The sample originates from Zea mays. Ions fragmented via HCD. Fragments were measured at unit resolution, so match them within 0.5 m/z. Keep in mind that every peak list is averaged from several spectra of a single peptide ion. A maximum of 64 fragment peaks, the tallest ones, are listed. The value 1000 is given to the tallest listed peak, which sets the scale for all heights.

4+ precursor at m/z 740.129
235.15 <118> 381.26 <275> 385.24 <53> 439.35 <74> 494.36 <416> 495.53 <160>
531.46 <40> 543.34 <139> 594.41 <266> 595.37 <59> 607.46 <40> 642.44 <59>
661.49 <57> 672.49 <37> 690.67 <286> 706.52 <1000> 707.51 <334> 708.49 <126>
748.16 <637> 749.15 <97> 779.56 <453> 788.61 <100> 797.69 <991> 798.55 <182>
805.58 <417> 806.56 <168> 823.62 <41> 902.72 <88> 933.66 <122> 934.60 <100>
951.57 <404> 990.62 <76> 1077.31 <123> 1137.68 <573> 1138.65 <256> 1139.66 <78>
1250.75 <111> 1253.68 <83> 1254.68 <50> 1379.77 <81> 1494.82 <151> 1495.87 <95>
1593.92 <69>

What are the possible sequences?
NHELVLVQGM(ox)NLVDEIWGDARPNPPK (prob. 0.99)

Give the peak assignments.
[(706.52, "b6+"), (797.69, "y14++"), (748.16, "y13++"), (1137.68, "y10+ or b10+"), (779.56, "y7+"), (805.58, "b7+"), (494.36, "b4+"), (951.57, "y9+"), (707.51, "b6+ 13C"), (690.67, "y12++"), (381.26, "b3+"), (806.56, "b7+ 13C"), (495.53, "b4+ 13C"), (1494.82, "y13+"), (708.49, "y6+"), (1077.31, "y19++"), (933.66, "b8+"), (235.15, "b2-NH3+"), (1250.75, "y11+"), (788.61, "y14-H2O++ or b7-NH3+"), (1495.87, "y13+ 13C"), (1379.77, "y12+"), (990.62, "b9+"), (1593.92, "y14+")]

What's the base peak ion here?
m/z 706.52 is assigned as b6+, that is, the first 6 residues (NHELVL), charge 1+.

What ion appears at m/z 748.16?
m/z 748.16 is due to y13++, that is, the last 13 residues (DEIWGDARPNPPK), charge 2+.